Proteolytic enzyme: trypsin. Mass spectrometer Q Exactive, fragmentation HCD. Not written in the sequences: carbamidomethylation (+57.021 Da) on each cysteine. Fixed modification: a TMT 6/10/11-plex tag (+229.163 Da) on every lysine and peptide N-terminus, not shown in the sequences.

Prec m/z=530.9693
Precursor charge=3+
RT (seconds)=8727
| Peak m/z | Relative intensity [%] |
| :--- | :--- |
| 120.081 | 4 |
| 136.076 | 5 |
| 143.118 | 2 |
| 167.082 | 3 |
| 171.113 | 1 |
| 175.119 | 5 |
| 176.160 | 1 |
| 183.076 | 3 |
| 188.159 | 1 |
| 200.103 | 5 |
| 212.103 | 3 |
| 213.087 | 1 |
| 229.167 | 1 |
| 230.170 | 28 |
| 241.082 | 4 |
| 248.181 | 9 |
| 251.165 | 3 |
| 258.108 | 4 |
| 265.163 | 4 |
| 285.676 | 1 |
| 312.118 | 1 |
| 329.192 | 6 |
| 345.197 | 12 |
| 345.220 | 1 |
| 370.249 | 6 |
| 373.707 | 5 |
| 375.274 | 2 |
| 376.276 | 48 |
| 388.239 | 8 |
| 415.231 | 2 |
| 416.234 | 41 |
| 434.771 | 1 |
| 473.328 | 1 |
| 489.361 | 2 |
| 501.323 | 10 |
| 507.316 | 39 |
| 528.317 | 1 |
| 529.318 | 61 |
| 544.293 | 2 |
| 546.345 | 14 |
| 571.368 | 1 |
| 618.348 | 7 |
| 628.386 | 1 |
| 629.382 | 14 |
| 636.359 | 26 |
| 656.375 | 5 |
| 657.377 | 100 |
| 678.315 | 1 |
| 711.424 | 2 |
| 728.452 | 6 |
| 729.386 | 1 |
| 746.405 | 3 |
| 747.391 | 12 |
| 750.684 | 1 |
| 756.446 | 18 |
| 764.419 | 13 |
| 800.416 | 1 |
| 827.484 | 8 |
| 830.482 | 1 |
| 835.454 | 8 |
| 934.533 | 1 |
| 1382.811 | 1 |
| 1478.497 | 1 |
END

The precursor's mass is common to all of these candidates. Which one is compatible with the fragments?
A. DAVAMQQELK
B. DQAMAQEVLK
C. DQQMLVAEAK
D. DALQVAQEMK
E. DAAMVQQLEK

It's D: DALQVAQEMK. b and y ions that find a matching peak: 4 for A, 4 for B, 2 for C, 11 for D and 3 for E.

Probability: 0.99
Identified fragments: 657.377 -> b4; 529.318 -> b3; 376.276 -> y1; 416.234 -> b2; 507.316 -> y2; 230.170 -> tag ion; 636.359 -> y3; 756.446 -> b5; 629.382 -> a4; 764.419 -> y4; 747.391 -> y4-NH3; 345.197 -> b1; 501.323 -> a3; 827.484 -> b6; 835.454 -> y5; 388.239 -> a2; 618.348 -> y3-H2O; 728.452 -> a5; 200.103 -> internal AQ; 373.707 -> y4-H2O++; 258.108 -> internal QE; 746.405 -> y4-H2O; 143.118 -> internal VA-CO; 171.113 -> internal VA